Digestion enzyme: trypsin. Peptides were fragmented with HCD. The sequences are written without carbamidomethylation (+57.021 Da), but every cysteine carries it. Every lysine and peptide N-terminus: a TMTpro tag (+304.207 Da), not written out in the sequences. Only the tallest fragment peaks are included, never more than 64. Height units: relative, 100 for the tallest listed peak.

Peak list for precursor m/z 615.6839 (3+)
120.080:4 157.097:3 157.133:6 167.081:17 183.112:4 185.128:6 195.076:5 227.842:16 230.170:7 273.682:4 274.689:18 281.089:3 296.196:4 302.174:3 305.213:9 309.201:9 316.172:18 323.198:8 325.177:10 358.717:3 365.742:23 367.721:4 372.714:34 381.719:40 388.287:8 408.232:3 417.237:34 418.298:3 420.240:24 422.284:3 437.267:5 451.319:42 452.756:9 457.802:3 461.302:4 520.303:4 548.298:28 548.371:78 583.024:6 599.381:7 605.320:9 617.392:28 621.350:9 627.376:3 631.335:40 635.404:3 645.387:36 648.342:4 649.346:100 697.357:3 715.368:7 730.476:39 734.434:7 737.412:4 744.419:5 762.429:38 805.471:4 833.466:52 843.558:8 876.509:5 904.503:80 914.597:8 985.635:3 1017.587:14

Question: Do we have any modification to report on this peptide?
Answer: Yes. Mods: phosphorylation on S9.

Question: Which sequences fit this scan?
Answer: DQTLAALLS[Phospho]PK
P(correct): 0.99

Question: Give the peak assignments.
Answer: 157.133 = int. LA-CO | 185.128 = int. LA | 274.689 = y(2)²⁺ | 281.089 = int. LS[Phospho] | 305.213 = intact tag | 309.201 = y(3)-H3PO4²⁺ | 365.742 = y(4)-H3PO4²⁺ | 420.240 = b(1) | 422.284 = y(5)-H3PO4²⁺ | 451.319 = y(1) | 457.802 = y(6)-H3PO4²⁺ | 520.303 = a(2) | 548.298 = b(2) | 548.371 = y(2) | 583.024 = p-H3PO4³⁺ | 617.392 = y(3)-H3PO4 | 621.350 = a(3) | 631.335 = b(3)-H2O | 649.346 = b(3) | 697.357 = y(3)-H2O | 715.368 = y(3) | 730.476 = y(4)-H3PO4 | 734.434 = a(4) | 744.419 = b(4)-H2O | 762.429 = b(4) | 805.471 = a(5) | 833.466 = b(5) | 843.558 = y(5)-H3PO4 | 876.509 = a(6) | 904.503 = b(6) | 914.597 = y(6)-H3PO4 | 985.635 = y(7)-H3PO4 | 1017.587 = b(7)

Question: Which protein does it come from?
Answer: Protein SON (SON, P18583), residues 1689 to 1699.